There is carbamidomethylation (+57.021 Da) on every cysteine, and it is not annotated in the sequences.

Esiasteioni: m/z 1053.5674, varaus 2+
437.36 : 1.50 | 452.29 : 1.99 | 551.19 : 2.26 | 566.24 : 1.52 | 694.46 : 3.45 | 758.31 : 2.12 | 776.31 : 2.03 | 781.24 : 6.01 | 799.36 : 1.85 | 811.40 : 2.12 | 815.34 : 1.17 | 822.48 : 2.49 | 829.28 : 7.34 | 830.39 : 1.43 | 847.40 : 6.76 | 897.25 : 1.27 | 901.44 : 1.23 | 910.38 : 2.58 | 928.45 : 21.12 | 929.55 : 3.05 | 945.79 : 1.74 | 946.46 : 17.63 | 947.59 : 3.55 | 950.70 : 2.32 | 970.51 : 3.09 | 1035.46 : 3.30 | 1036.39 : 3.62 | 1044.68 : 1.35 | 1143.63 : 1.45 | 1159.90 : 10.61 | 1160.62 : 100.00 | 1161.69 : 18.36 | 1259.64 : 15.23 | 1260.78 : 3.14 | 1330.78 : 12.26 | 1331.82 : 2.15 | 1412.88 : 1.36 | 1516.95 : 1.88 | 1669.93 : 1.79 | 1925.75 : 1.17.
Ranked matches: {"LVTFESVAVPLQQGAEQQR[+6.0201]": "99%"}
Formula: C86[13C]6H150N26O30
Theoretical neutral mass: 2105.1212 Da
Mass error: -0.5 ppm
Bond coverage: 8 of 18
Source protein: Protein transport protein Sec31A (Sec31a, Q3UPL0)
Residues: 404-422
Measured neutral mass: 2105.120 Da
Stretches of unproven order: L1-V7, P10-L11, G14-A15, Q17-R19
Annotated peaks: y3+ 437.36, y4+ 566.24, y6+ 694.46, b7-H2O+ 758.31, b7+ 776.31, y7+ 822.48, b8-H2O+ 829.28, b8-H2O+ 13C 830.39, b8+ 847.40, b9-H2O+ 928.45, b9-H2O+ 13C 929.55, b9+ 946.46, y8+ 950.70, y10+ 1160.62, y10+ 13C 1161.69, y11+ 1259.64, y11+ 13C 1260.78, y12+ 1330.78, y12+ 13C 1331.82, b16+ 1669.93

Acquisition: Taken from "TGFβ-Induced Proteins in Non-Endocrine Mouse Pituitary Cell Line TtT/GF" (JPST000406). The material is from Mus musculus. Recorded for this sample: strain: TtT/GF; material: cultured cells; silac mix: vehicle (light) and SB431542 TGFβ receptor I inhibitor (heavy); fraction: fraction 4. Proteolytic enzyme: trypsin. Which instrument? LTQ Orbitrap. Expect fragment mass errors of up to 0.5 m/z.